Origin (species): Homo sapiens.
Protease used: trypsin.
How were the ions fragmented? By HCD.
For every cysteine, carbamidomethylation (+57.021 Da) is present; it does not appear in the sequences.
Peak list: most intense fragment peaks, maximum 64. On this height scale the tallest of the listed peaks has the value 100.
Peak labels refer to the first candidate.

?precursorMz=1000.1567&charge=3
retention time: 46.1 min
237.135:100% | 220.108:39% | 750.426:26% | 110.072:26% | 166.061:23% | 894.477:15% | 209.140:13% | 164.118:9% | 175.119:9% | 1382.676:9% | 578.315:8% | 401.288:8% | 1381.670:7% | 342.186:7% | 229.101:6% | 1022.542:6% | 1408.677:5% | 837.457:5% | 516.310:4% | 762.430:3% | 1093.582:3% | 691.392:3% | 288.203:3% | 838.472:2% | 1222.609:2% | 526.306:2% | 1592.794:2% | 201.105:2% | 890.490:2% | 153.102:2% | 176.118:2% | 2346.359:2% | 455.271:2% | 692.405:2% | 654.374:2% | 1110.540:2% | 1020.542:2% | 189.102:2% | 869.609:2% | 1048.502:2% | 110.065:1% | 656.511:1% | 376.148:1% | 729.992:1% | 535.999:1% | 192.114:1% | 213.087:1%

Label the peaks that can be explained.
m/z 175.119: y1
m/z 288.203: y2
m/z 401.288: y3
m/z 516.310: y4
m/z 750.426: y6
m/z 837.457: y7
m/z 894.477: y8
m/z 1022.542: y9
m/z 1093.582: y10
m/z 1222.609: y11
m/z 1408.677: y13
m/z 1381.670: y25^2+
m/z 237.135: b2
m/z 578.315: b5
m/z 691.392: b6
m/z 762.430: b7
m/z 890.490: b8
m/z 110.065: b2-H2O^2+
m/z 209.140: a2
m/z 201.105: int(PM-CO)
m/z 229.101: int(PM)
m/z 342.186: int(PMI)
m/z 455.271: int(PMIL)
m/z 526.306: int(PMILA)
m/z 110.072: imm. H

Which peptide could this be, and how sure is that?
VHPMILAQEEDDVLGEEAQGSPHDIIR
How sure: confident, 99%

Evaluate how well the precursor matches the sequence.
The computed m/z is 1000.1573; the error is therefore -0.6 ppm.

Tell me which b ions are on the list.
b2, b5, b6, b7 and b8.

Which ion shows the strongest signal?
Peak m/z 237.135 -> b2: the first 2 residues (VH), charge 1+.